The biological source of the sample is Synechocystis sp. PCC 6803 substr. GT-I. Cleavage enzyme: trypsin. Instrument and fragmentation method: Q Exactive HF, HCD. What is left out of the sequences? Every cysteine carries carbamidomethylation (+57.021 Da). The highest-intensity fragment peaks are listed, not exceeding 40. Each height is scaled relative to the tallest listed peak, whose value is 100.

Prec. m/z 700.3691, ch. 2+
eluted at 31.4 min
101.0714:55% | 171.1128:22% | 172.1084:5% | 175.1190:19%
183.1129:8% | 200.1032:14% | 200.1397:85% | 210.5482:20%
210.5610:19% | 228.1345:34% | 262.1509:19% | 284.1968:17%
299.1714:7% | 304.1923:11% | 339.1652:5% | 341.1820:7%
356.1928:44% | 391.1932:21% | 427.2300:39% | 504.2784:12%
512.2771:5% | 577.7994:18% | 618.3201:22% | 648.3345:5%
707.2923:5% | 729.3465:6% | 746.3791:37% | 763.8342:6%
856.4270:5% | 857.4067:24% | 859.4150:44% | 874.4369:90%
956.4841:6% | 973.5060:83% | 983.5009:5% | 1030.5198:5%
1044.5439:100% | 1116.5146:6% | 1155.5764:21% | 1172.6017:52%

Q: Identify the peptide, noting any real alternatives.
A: NLQAVQQNLESR [firm, 99%]

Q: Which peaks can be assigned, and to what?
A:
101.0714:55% [Q immonium] | 171.1128:22% [internal-AV] | 172.1084:5% [internal-QA-CO] | 175.1190:19% [y1]
183.1129:8% [?] | 200.1032:14% [internal-QA] | 200.1397:85% [a2] | 210.5482:20% [?]
210.5610:19% [?] | 228.1345:34% [b2] | 262.1509:19% [y2] | 284.1968:17% [?]
299.1714:7% [internal-QAV] | 304.1923:11% [?] | 339.1652:5% [b3-NH3] | 341.1820:7% [?]
356.1928:44% [b3] | 391.1932:21% [y3] | 427.2300:39% [b4] | 504.2784:12% [y4]
512.2771:5% [?] | 577.7994:18% [y10-H2O++] | 618.3201:22% [y5] | 648.3345:5% [?]
707.2923:5% [?] | 729.3465:6% [y6-NH3] | 746.3791:37% [y6] | 763.8342:6% [?]
856.4270:5% [y7-H2O] | 857.4067:24% [y7-NH3] | 859.4150:44% [?] | 874.4369:90% [y7]
956.4841:6% [y8-NH3] | 973.5060:83% [y8] | 983.5009:5% [?] | 1030.5198:5% [?]
1044.5439:100% [y9] | 1116.5146:6% [?] | 1155.5764:21% [y10-NH3] | 1172.6017:52% [y10]

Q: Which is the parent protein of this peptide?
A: Slr6012 protein (slr6012, Q6YRT3), residues 127 to 138.

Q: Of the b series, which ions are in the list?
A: b2, b3 and b4.

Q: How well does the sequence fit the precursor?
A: Error in ppm: +1.5 (calculated m/z 700.3680).

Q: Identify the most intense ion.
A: The peak at m/z 1044.5439 is the ion y9, which here means the last 9 residues (AVQQNLESR), charge 1+.